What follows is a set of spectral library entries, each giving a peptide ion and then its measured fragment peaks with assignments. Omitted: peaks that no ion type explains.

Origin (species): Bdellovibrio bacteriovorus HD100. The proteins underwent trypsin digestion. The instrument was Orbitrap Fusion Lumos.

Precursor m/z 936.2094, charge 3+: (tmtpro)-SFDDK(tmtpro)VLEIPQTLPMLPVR
305.214 107 intact tag
354.214 84 y3-NH3
371.239 136 y3
392.246 77 b1
601.341 123 b5++
650.873 268 b6++
654.342 155 b3
707.415 239 b7++
712.416 436 y6
769.367 250 b4
771.936 884 b8++
828.480 332 b9++
828.979 387 b9++ iso1
926.548 92 y8
930.535 96 parent-NH3+++
1019.627 132 y15++
1054.606 83 y9
1077.137 56 y16++
1151.659 999 y10
1264.747 230 y11
1393.785 121 y12
1506.876 114 y13
1507.871 155 y13 iso1
How sure: near certain, 99%

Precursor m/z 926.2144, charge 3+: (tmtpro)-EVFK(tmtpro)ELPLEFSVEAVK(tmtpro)
305.214 213 intact tag
340.186 253 internal ELP
434.256 287 b1
451.319 999 y1
533.323 184 b2
550.384 435 y2
621.370 601 b5++
621.427 311 y3
677.913 975 b6++
726.437 130 b7++
750.465 396 y4
782.982 275 b8++
783.480 308 b8++ iso1
847.504 383 b9++
849.535 178 y5
921.036 233 b10++
936.564 204 y6
956.046 231 b11-NH3++
1078.605 191 b13++
1083.633 224 y7
1241.740 177 b5
1308.747 445 y9-NH3
1354.825 144 b6
1422.821 212 y10
How sure: near certain, 99%